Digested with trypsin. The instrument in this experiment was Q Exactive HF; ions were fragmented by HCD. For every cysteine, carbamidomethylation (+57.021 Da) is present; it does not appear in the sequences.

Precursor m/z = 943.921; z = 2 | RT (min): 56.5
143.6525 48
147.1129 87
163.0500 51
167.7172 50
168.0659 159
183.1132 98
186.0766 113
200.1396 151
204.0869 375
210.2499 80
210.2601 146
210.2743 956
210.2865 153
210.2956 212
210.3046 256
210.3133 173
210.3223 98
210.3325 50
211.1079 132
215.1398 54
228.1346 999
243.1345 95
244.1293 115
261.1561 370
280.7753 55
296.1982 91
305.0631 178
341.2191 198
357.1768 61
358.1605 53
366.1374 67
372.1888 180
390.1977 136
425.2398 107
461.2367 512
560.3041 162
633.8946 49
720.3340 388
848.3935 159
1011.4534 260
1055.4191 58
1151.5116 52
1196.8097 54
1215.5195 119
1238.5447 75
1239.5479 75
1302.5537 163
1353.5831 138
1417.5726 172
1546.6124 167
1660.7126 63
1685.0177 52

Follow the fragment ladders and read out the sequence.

From precursor m/z 943.921 and charge 2+, the neutral mass comes to 1885.827 Da.

The y series is read from the C-terminus and starts from water plus a proton (19.018):
y1 147.1129: +128.0951 = K
y2 261.1561: +114.0432 = N
y3 390.1977: +129.0416 = E
y4 461.2367: +71.0390 = A
y5 560.3041: +99.0674 = V
y6 720.3340: +160.0299 = C(+57.02)
y7 848.3935: +128.0595 = Q
y8 1011.4534: +163.0599 = Y
y10 1215.5195: +204.0661 = perhaps G + M(+15.99) (order unknown)
y11 1302.5537: +87.0342 = S
y12 1417.5726: +115.0189 = D
y13 1546.6124: +129.0398 = E
What remains between the final y ion and the whole peptide (MH+)? 340.22 = a gap, left open

We read the b series from the N-terminus, starting from a proton (1.007):
b2 228.1346: +227.1273 = perhaps A + R, or L/I + N, or Q + V (order unknown)
b3 341.2191: +113.0845 = L/I

Result: <227.1273>LEDS<204.0661>YQCVAENK, incomplete where a mass is shown. Read L as L or I.

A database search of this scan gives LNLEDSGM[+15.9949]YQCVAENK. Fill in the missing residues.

227.1273 = LN (calculated 227.127)
204.0661 = GM[+15.9949] (calculated 204.057)
The whole peptide comes to 1885.819 Da, against 1885.827 measured.

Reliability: 0.99
Peak labels:
- b2, 228.1346
- y4, 461.2367
- y6, 720.3340
- y2, 261.1561
- y8, 1011.4534
- b3, 341.2191
- y3-H2O, 372.1888
- y12, 1417.5726
- y13, 1546.6124
- y11, 1302.5537
- y5, 560.3041
- y7, 848.3935
- a2, 200.1396
- y12-CH4SO, 1353.5831
- y3, 390.1977
- b2-NH3, 211.1079
- y10, 1215.5195
- y2-NH3, 244.1293
- int(LE), 243.1345
- y1, 147.1129
- y11-CH4SO M+1, 1239.5479
- y11-CH4SO, 1238.5447
- int(NLE), 357.1768
- int(LE-CO), 215.1398
- int(LED), 358.1605
- y10-CH4SO, 1151.5116